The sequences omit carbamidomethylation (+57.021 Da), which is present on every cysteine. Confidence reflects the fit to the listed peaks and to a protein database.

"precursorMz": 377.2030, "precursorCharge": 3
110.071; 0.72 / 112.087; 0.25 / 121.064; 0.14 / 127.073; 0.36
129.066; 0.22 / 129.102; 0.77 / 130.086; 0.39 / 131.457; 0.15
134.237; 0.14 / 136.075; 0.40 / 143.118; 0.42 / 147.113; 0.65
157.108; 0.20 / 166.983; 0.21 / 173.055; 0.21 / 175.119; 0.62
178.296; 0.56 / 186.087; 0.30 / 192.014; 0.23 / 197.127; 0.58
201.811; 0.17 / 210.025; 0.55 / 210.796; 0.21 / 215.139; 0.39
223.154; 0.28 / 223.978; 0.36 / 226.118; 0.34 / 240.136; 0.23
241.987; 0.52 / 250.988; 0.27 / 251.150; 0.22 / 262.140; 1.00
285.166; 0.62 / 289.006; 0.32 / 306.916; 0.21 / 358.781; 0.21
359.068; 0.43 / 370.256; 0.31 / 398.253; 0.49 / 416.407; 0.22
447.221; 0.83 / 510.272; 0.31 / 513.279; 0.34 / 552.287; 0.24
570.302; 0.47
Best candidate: RQLDGLGQDK, probability 99%
Mods: none
Theoretical neutral mass: 1128.5887 Da
Share of listed intensity explained: 37%
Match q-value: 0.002
Annotation:
112.09 → imm(R-NH3)
129.10 → y1-H2O
130.09 → y1-NH3
147.11 → y1
262.14 → y2
285.17 → b2
370.26 → a3
398.25 → b3
447.22 → y4
513.28 → b4
552.29 → b5-H2O
570.30 → b5

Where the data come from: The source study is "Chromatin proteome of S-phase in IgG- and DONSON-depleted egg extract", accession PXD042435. Taxonomy: Xenopus laevis. Peptides were generated by digestion with trypsin. Recorded on Orbitrap Fusion Lumos.